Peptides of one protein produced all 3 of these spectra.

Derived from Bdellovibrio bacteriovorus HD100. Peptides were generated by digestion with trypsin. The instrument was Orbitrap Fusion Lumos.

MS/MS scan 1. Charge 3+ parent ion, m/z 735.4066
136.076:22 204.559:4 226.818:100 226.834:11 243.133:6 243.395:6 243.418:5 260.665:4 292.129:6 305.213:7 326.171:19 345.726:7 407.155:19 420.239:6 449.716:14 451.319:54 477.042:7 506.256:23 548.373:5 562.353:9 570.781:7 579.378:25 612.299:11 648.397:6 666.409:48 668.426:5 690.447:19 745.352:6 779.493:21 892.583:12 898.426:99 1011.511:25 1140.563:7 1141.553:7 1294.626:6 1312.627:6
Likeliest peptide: [TMTpro]-DWEYIETAILSQK[TMTpro] (very high, 99%)
Marked peaks: 136.076 is immonium Y; 243.133 is int IE; 305.213 is intact tag; 420.239 is b(1)+; 451.319 is y(1)+; 562.353 is y(2)-NH3+; 579.378 is y(2)+; 648.397 is y(3)-H2O+; 666.409 is y(3)+; 779.493 is y(4)+; 892.583 is y(5)+; 898.426 is b(4)+; 1011.511 is b(5)+; 1140.563 is b(6)+; 1294.626 is b(8)-H2O+; 1312.627 is b(8)+

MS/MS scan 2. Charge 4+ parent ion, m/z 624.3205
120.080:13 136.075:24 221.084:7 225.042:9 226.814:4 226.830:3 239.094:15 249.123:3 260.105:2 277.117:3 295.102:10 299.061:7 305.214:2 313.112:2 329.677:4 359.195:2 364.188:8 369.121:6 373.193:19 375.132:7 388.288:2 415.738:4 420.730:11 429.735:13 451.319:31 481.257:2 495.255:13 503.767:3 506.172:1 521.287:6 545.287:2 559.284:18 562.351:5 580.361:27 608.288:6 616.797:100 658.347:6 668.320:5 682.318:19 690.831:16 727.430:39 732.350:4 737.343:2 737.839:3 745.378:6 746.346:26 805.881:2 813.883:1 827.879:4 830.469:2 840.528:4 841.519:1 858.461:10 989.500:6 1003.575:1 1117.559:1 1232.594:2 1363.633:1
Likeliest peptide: [TMTpro]-TDHSIMQDMQYIFEK[TMTpro] (very high, 99%)
Marked peaks: 120.080 is immonium F; 136.075 is immonium Y; 249.123 is int FE-CO; 260.105 is int MQ; 277.117 is int FE; 305.214 is intact tag; 329.677 is b(3)++; 364.188 is b(4)-H2O++; 373.193 is b(4)++; 375.132 is int MQD; 420.730 is b(5)-H2O++; 429.735 is b(5)++; 451.319 is y(1)+; 495.255 is b(6)++; 506.172 is int MQDM; 521.287 is b(2)+; 559.284 is b(7)++; 562.351 is y(2)-H2O+; 580.361 is y(2)+; 608.288 is b(8)-NH3++; 616.797 is b(8)++; 658.347 is b(3)+; 682.318 is b(9)++; 727.430 is y(3)+; 737.343 is b(10)-H2O++; 737.839 is b(10)-NH3++; 745.378 is b(4)+; 746.346 is b(10)++; 827.879 is b(11)++; 830.469 is a(5)+; 858.461 is b(5)+; 989.500 is b(6)+; 1003.575 is y(5)+; 1117.559 is b(7)+; 1232.594 is b(8)+; 1363.633 is b(9)+

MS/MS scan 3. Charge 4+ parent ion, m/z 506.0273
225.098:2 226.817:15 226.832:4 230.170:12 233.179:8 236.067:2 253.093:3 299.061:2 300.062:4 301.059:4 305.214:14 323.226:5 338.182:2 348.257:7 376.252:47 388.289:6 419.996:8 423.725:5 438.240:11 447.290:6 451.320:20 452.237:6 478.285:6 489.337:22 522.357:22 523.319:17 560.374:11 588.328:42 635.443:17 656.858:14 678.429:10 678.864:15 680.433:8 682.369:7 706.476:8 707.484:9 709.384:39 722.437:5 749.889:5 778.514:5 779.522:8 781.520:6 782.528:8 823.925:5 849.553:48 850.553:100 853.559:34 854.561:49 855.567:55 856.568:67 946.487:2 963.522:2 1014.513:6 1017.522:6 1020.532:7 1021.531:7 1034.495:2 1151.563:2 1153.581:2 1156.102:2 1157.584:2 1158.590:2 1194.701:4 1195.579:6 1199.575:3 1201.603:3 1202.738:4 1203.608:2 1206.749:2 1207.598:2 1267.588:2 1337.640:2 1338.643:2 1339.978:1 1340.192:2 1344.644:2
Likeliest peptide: [TMTpro]-AFADHGYK[TMTpro]GQYR (very high, 99%)
Marked peaks: 305.214 is intact tag; 338.182 is y(2)+; 348.257 is a(1)+; 376.252 is b(1)+; 423.725 is b(5)++; 438.240 is y(8)+++; 452.237 is b(6)++; 478.285 is y(5)++; 523.319 is b(2)+; 588.328 is y(7)++; 656.858 is y(8)++; 709.384 is b(4)+; 749.889 is y(10)++

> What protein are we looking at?
Biosynthetic arginine decarboxylase (speA, Q6MQU4).

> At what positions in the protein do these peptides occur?
AFADHGYKGQYR (111-122), DWEYIETAILSQK (179-191), TDHSIMQDMQYIFEK (396-410).

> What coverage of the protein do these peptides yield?
40 of 662 residues covered (6%).